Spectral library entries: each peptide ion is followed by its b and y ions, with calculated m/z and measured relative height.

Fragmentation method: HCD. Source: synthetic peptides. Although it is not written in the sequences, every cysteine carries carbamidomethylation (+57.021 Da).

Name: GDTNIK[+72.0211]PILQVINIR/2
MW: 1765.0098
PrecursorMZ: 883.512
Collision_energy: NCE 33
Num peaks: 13
173.056 23 b2
175.119 62 y1
274.103 8 b3
288.203 22 y2
388.146 15 b4
402.246 11 y3
501.230 25 b5
515.330 8 y4
614.398 7 y5
701.346 16 b6
855.541 10 y7
1065.678 100 y9
1265.794 22 y10

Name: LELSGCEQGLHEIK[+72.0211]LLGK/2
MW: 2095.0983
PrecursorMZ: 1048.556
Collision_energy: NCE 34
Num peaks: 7
147.113 35 y1
204.134 48 y2
243.134 100 b2
317.218 35 y3
430.302 28 y4
630.419 23 y5
1009.604 29 y8

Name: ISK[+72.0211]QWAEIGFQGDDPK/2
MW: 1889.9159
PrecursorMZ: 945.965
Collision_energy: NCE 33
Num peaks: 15
147.113 29 y1
201.123 20 b2
244.166 100 y2
401.239 10 b3
529.298 7 b4
531.241 14 y5
659.299 12 y6
786.414 6 b6
806.368 6 y7
863.389 30 y8
915.457 8 b7
976.473 13 y9
1105.516 15 y10
1176.553 25 y11
1362.632 13 y12

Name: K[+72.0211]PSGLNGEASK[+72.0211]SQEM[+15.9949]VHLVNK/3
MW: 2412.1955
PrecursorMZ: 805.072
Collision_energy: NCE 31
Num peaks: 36
131.081 16 y2^2
147.113 100 y1
261.156 84 y2
278.160 2 b5^2
298.176 50 b2
335.182 5 b6^2
360.224 45 y3
385.208 41 b3
428.214 20 b8^2
428.739 13 y7^2
473.308 21 y4
507.249 12 b10^2
555.314 20 b5
600.806 4 y10^2
607.307 17 b11^2
610.367 43 y5
669.357 29 b6
709.436 2 y6
779.898 14 y13^2
852.891 8 b15^2
856.471 19 y7
872.930 16 y15^2
926.458 9 b9
929.952 4 y16^2
970.955 5 b17^2
985.514 7 y8
1015.005 14 y18^2
1027.497 7 b18^2
1058.521 4 y19^2
1107.047 23 y20^2
1134.052 6 b20^2
1200.604 55 y10
1213.606 11 b11
1300.638 3 b12
1428.697 5 b13
1558.789 6 y13

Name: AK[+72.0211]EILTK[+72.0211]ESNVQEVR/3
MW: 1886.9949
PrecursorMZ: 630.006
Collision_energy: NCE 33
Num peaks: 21
175.119 49 y1
272.160 73 b2
274.187 29 y2
401.203 70 b3
403.230 22 y3
464.771 3 b7^2
514.287 31 b4
529.292 4 b8^2
531.289 66 y4
572.808 19 b9^2
580.799 7 y9^2
627.371 27 b5
728.419 14 b6
744.400 36 y6
744.407 36 y12^2
831.432 100 y7
928.535 3 b7
960.474 73 y8
1144.610 4 b9
1160.591 13 y9
1261.638 4 y10

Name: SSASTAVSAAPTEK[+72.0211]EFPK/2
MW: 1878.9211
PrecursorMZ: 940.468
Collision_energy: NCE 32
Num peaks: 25
147.113 25 y1
244.166 46 y2
246.108 13 b3
333.140 8 b4
391.234 7 y3
434.188 9 b5
505.225 40 b6
520.277 13 y4
604.294 13 b7
691.326 17 b8
720.393 24 y5
762.363 7 b9
849.435 12 y6
867.415 2 b17^2
950.483 15 y7
1047.536 51 y8
1118.573 51 y9
1160.543 4 b13
1189.610 71 y10
1276.642 100 y11
1360.659 4 b14
1375.710 21 y12
1446.747 20 y13
1489.702 6 b15
1705.864 4 y16

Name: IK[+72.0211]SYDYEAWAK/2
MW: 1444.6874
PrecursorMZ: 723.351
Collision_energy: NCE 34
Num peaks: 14
147.113 19 y1
218.150 23 y2
314.207 41 b2
340.169 3 b5^2
401.239 17 b3
404.229 33 y3
475.266 32 y4
604.309 11 y5
666.809 4 y10^2
767.372 20 y6
882.399 21 y7
1045.463 27 y8
1132.495 100 y9
1332.611 15 y10

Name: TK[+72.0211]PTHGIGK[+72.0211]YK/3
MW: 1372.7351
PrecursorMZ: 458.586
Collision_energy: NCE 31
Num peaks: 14
147.113 100 y1
284.160 46 y4^2
302.171 66 b2
310.176 47 y2
319.169 11 b5^2
347.680 4 b6^2
437.743 47 y7^2
488.267 29 y8^2
536.793 100 y9^2
636.851 39 y10^2
680.398 12 y5
737.419 58 y6
874.478 3 y7
975.526 3 y8

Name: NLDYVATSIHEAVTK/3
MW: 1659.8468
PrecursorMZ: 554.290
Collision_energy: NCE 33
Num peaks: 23
147.113 20 y1
228.134 53 b2
248.160 31 y2
342.687 15 y6^2
343.161 27 b3
347.229 6 y3
399.229 4 y7^2
418.266 15 y4
442.745 14 y8^2
493.269 27 y9^2
506.225 4 b4
528.788 56 y10^2
547.309 22 y5
578.322 24 y11^2
659.854 8 y12^2
684.367 56 y6
717.367 11 y13^2
797.452 20 y7
884.484 44 y8
977.494 2 b9
985.531 60 y9
1056.568 100 y10
1155.637 21 y11

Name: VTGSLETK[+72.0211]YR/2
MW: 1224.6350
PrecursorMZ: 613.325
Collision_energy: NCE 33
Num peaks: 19
175.119 9 y1
201.123 22 b2
258.145 3 b3
338.182 7 y2
345.177 3 b4
384.698 1 y5^2
441.240 2 y6^2
458.261 1 b5
484.756 1 y7^2
513.267 1 y8^2
538.298 9 y3
563.791 2 y9^2
639.346 36 y4
688.351 1 b7
768.389 51 y5
881.473 28 y6
968.505 16 y7
1025.526 100 y8
1126.574 29 y9

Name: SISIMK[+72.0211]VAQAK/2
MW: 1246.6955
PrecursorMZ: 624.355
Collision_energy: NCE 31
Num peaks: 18
147.113 100 y1
201.123 39 b2
218.150 8 y2
288.155 16 b3
346.208 12 y3
417.246 23 y4
424.239 9 y7^2
515.784 1 b9^2
516.314 20 y5
532.280 6 b5
551.302 2 b10^2
716.430 19 y6
831.464 1 b7
847.471 20 y7
902.502 1 b8
960.555 5 y8
1030.560 2 b9
1047.587 27 y9

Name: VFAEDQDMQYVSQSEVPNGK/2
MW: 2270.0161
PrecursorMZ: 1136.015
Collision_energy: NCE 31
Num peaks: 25
147.113 2 y1
204.134 8 y2
247.144 12 b2
318.177 11 y3
318.181 11 b3
415.230 100 y4
447.224 7 b4
514.298 6 y5
562.251 7 b5
643.341 4 y6
668.331 1 y12^2
690.309 1 b6
730.373 6 y7
805.336 2 b7
858.432 2 y8
936.377 2 b8
945.464 17 y9
1044.532 9 y10
1064.435 2 b9
1207.595 9 y11
1227.499 3 b10
1335.654 2 y12
1466.694 2 y13
1581.721 4 y14
1709.780 1 y15

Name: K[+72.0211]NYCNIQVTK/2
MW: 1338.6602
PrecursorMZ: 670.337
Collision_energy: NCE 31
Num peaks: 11
147.113 48 y1
248.160 79 y2
315.166 100 b2
347.229 29 y3
475.287 27 y4
478.230 35 b3
570.279 3 y9^2
588.372 28 y5
638.260 1 b4
702.414 29 y6
1025.508 1 y8

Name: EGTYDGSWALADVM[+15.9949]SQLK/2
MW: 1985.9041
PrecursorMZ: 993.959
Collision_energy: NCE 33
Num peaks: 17
147.113 44 y1
187.071 22 b2
260.197 26 y2
288.119 32 b3
388.255 14 y3
475.287 66 y4
566.209 12 b5
622.323 52 y5
721.391 58 y6
836.418 36 y7
907.455 97 y8
1020.539 86 y9
1091.577 100 y10
1277.656 58 y11
1364.688 9 y12
1421.709 35 y13
1536.736 18 y14